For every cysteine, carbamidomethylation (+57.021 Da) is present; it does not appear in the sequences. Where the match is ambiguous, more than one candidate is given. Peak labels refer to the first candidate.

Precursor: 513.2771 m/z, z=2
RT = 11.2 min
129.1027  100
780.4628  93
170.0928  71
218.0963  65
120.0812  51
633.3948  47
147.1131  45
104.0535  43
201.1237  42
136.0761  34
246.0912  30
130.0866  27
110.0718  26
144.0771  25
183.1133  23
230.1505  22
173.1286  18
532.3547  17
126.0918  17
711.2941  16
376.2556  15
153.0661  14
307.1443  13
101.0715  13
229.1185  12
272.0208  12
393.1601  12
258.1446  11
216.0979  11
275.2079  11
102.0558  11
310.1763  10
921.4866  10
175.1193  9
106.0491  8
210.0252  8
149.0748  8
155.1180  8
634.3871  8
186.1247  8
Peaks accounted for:
147.1131: y(1)+
275.2079: y(2)+
376.2556: y(3)+
633.3948: y(6)+
780.4628: y(7)+
246.0912: b(2)+
393.1601: b(3)+
129.1027: y(1)-H2O+
130.0866: y(1)-NH3+
218.0963: a(2)+
173.1286: internal VT-CO
183.1133: internal VT-H2O
201.1237: internal VT
230.1505: internal TK
258.1446: internal TGV
104.0535: immonium M
120.0812: immonium F
Likeliest peptide: NMFTGVTKK, probability 99%
Monoisotopic mass: 1024.5376 Da
Bonds covered: 5 of 8
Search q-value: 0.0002
Species: Plasmodium falciparum
Observed mass: 1024.540 Da

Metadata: The sample comes from Plasmodium falciparum 3D7. The sample: strain: 3D7; material: gametocytes; extract: acid-extracted histones, in-gel digest. Peptides were produced with trypsin as the protease. Spectra from Q Exactive Plus.